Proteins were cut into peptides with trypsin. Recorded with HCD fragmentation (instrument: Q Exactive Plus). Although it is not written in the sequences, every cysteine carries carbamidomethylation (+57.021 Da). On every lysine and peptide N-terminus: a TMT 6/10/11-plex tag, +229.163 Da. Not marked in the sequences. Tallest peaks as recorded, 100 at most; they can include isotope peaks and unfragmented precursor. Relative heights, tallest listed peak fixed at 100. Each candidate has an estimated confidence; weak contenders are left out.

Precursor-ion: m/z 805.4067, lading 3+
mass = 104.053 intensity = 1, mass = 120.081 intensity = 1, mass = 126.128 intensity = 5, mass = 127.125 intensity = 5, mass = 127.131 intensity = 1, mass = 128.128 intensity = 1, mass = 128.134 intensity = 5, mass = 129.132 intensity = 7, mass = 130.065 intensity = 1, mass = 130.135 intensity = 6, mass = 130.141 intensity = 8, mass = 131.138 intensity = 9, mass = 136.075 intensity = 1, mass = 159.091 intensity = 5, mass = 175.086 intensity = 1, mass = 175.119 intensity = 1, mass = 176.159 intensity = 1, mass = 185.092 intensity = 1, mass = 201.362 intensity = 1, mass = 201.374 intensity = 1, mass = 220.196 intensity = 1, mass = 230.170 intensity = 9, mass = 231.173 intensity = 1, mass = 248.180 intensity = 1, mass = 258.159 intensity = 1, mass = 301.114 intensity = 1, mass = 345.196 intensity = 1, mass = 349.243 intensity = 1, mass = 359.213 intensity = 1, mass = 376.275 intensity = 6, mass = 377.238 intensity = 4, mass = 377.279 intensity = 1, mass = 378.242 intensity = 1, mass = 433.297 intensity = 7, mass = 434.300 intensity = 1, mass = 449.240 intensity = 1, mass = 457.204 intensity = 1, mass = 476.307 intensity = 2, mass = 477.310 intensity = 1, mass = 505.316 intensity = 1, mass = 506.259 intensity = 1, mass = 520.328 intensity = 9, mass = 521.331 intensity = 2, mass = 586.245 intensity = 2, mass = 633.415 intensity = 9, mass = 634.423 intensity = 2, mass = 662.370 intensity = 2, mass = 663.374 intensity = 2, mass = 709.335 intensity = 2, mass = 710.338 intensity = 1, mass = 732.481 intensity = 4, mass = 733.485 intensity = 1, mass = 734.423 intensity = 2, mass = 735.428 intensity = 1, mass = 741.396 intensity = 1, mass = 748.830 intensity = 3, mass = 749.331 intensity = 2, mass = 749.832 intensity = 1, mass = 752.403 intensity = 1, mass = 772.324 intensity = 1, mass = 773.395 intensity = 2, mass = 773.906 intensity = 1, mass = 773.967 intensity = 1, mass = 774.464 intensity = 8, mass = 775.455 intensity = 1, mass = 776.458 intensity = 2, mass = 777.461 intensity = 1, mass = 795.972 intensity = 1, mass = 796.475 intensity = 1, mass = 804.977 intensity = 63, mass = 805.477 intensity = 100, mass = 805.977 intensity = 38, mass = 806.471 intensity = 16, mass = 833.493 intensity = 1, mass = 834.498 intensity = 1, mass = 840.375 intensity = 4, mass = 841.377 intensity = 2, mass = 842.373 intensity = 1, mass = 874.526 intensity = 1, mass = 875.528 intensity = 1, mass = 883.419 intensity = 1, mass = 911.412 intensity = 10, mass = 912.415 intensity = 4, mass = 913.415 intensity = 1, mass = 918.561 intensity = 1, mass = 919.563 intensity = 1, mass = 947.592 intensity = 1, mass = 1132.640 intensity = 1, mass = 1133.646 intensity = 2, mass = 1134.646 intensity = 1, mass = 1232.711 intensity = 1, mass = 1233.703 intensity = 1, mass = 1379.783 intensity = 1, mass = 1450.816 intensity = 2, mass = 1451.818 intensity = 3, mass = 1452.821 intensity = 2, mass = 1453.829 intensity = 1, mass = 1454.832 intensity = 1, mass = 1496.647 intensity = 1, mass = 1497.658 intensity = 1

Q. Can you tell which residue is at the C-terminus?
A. Lysine (K).

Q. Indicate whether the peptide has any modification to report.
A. No modification to report.

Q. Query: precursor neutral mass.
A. 2413.198 Da, where the mass equals 3 times (m/z − 1.00728).

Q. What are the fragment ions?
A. 376.275 (y1), 433.297 (y2), 520.328 (y3), 633.415 (y4), 732.481 (y5), 918.561 (y6), 752.403 (y12++), 345.196 (b1), 709.335 (b5), 840.375 (b6), 911.412 (b7), 1496.647 (b13), 883.419 (a7), 185.092 (internal-PS), 301.114 (internal-GNE), 457.204 (internal-PSTGN), 586.245 (internal-PSTGNE), 104.053 (imm. M), 136.075 (imm. Y), 159.091 (imm. W), 230.170 (whole tag), 126.128 (reporter ion), 127.125 (reporter ion), 127.131 (reporter ion), 128.128 (reporter ion), 128.134 (reporter ion), 129.132 (reporter ion), 130.135 (reporter ion), 130.141 (reporter ion), 131.138 (reporter ion), 231.173 (whole tag isotope), 377.279 (y1 isotope), 434.300 (y2 isotope), 521.331 (y3 isotope), 634.423 (y4 isotope), 710.338 (b5 isotope), 733.485 (y5 isotope), 841.377 (b6 isotope), 912.415 (b7 isotope), 913.415 (b7 2nd isotope), 919.563 (y6 isotope), 1497.658 (b13 isotope)

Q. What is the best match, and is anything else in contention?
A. DGGSYMAPSTGNEWVLSGK (high)

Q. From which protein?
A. Phosphoenolpyruvate synthase (E8L03_10395, A0ABX6NGQ3), residues 958 to 976 (other genes whose proteins hold it: 1).

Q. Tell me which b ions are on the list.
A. b1, b5, b6, b7 and b13.

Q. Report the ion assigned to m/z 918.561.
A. m/z: 918.561 | Ion: y6 | Description: the last 6 residues (WVLSGK), charge 1+

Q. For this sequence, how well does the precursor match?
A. Compared with the calculated m/z (805.4069), the error amounts to -0.3 ppm.